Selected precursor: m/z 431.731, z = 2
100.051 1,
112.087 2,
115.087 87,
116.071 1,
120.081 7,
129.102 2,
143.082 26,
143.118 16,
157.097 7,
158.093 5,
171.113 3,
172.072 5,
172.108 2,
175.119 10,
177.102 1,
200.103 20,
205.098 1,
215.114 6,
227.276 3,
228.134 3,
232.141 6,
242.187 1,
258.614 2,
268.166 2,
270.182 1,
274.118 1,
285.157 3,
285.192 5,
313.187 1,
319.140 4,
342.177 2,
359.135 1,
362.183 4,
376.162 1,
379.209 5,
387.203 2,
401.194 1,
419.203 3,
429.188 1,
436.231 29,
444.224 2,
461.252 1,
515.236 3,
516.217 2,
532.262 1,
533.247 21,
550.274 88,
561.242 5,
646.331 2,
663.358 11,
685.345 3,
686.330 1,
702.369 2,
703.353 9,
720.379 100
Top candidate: (carb)-VGINGFGR 85%
Modified residues: carbamylation on the N-terminus
Chemical formula: C37H59N13O11
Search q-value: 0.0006
Identified fragments: R-NH3 immonium at 112.087, a1 at 115.087, F immonium at 120.081, b1 at 143.082, GI-CO internal at 143.118, y1-NH3 at 158.093, GI internal at 171.113, NG internal at 172.072, a2 at 172.108, y1 at 175.119, GF-CO internal at 177.102, b2 at 200.103, GF internal at 205.098, y2-NH3 at 215.114, IN internal at 228.134, y2 at 232.141, GIN internal at 285.157, a3 at 285.192, b3 at 313.187, NGF internal at 319.140, GING internal at 342.177, y3-NH3 at 362.183, NGFG internal at 376.162, y3 at 379.209, y4-NH3 at 419.203, y4 at 436.231, y5-NH3 at 533.247, y5 at 550.274, y6-NH3 at 646.331, y6 at 663.358, y7-NH3 at 703.353, y7 at 720.379

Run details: Protease: trypsin. MS/MS fragmentation: HCD.